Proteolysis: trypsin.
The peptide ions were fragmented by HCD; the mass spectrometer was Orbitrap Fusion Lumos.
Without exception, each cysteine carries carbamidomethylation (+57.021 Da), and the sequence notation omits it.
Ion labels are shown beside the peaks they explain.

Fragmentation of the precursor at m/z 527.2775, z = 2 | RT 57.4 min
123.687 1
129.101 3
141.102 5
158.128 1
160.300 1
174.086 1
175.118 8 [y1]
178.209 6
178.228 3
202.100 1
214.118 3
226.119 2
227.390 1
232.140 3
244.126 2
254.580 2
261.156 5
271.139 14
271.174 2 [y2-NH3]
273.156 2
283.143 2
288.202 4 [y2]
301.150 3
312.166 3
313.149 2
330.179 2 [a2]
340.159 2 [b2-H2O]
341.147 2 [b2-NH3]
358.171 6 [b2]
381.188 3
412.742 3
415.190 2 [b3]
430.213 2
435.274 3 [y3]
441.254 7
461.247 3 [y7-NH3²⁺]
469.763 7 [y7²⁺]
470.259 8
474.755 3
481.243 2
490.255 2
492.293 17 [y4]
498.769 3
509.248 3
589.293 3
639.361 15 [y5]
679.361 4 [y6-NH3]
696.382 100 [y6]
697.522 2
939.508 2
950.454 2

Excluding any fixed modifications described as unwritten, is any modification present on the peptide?
Yes. Present: a diglycine remnant of ubiquitin on K2.

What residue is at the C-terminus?
R, that is, arginine.

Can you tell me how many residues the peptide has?
8 residues in total.

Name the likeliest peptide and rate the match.
DK[GG]GFGFIR
Probability correct: 99%
Competing matches: none

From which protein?
Non-POU domain-containing octamer-binding protein (NONO, Q15233), residues 108 to 115.

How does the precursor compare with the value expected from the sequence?
Computed m/z 527.2774, giving +0.1 ppm error.